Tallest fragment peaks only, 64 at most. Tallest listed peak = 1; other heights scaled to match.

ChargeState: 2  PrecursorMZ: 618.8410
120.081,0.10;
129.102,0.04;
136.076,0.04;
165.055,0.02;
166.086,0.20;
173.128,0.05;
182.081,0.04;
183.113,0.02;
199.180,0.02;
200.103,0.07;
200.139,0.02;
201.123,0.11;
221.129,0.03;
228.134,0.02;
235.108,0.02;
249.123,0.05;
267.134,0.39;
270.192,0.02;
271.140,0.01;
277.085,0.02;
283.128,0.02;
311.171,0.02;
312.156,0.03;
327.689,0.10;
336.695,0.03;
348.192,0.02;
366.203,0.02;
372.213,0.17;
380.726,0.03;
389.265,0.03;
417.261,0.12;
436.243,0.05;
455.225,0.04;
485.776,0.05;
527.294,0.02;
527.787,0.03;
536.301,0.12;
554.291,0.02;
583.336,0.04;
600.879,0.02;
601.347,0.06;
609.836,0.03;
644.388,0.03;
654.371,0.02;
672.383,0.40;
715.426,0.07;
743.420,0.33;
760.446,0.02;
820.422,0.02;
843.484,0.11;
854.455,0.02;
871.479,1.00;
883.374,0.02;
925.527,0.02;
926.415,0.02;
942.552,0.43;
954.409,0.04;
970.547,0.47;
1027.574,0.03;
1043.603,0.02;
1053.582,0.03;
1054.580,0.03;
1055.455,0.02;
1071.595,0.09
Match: RLFPSAAQVTF
Confidence in the match: very strong, 99%
Mods: none
Calculated mass: 1235.6663 Da
Mass error: +1.0 ppm
Explained intensity: 91%
Peak identities:
120.081	immonium F
166.086	y1
173.128	int VT-CO
183.113	int VT-H2O
200.103	int AQ
200.139	int QV-CO
201.123	int VT
228.134	int QV
249.123	y2-H2O
267.134	y2
270.192	b2
271.140	int AAQ
327.689	b6-H2O++
336.695	b6++
348.192	y3-H2O
366.203	y3
372.213	b7++
389.265	a3
417.261	b3
436.243	b8++
455.225	int PSAAQ
485.776	b9++
527.294	b10-H2O++
527.787	b10-NH3++
536.301	b10++
554.291	int PSAAQV
583.336	b5-H2O
601.347	b5
609.836	prec-H2O++
644.388	a6
654.371	b6-H2O
672.383	b6
715.426	a7
743.420	b7
820.422	y8
843.484	a8
854.455	b8-NH3
871.479	b8
942.552	a9
970.547	b9
1043.603	a10
1053.582	b10-H2O
1054.580	b10-H2O 13C
1071.595	b10

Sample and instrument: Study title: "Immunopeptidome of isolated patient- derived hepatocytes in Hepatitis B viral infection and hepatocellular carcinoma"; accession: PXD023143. In terms of species, the sample is from Homo sapiens. Conditions of this sample: extract: HLA-I bound peptides (immunoprecipitation). The peptides went into the measurement without being digested by a protease. Instrument: Orbitrap Fusion Lumos; fragmentation: HCD.